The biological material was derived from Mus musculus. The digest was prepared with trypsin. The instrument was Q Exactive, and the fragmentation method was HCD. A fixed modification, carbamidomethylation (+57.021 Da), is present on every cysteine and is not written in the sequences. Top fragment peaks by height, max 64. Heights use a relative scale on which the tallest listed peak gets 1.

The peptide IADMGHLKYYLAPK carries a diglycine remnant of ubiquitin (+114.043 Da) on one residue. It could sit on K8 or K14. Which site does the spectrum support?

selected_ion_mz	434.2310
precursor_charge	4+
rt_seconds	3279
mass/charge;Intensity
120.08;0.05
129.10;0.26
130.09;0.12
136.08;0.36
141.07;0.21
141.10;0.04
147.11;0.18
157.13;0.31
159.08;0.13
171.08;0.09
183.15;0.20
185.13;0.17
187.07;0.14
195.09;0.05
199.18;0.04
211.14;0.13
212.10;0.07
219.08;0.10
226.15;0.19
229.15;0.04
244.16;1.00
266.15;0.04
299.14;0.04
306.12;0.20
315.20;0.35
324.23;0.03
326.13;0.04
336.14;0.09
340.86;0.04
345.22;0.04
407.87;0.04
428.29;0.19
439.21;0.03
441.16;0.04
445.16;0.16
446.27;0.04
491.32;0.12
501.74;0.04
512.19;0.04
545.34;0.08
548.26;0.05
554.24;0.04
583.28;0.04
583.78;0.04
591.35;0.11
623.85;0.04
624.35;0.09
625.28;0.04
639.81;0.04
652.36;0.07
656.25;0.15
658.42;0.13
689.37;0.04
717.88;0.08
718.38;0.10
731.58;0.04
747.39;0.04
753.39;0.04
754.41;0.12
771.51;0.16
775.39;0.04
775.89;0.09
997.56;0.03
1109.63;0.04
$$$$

The site turns out to be K8: IADMGHLK(+114.04)YYLAPK. For y2 at 244.16, y3 at 315.20 and y4 at 428.29, K8 gives a match and placement on K14 gives none.

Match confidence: 99%
Fragment annotation: y1 (147.11) | y2 (244.16) | y3 (315.20) | y4 (428.29) | y5 (591.35) | y6 (754.41) | y8 (1109.63) | y9 2+ (623.85) | y10 2+ (652.36) | y11 2+ (717.88) | y12 2+ (775.39) | b2 (185.13) | b6 (625.28) | y1-H2O (129.10) | y1-NH3 (130.09) | y2-H2O (226.15) | a2 (157.13) | int(AD-CO) (159.08) | int(AD) (187.07) | int(GH) (195.09) | int(MGH) (326.13) | int(MGHL) (439.21) | int(DMGH) (441.16) | immonium Y (136.08) | y11 2+ isotope (718.38)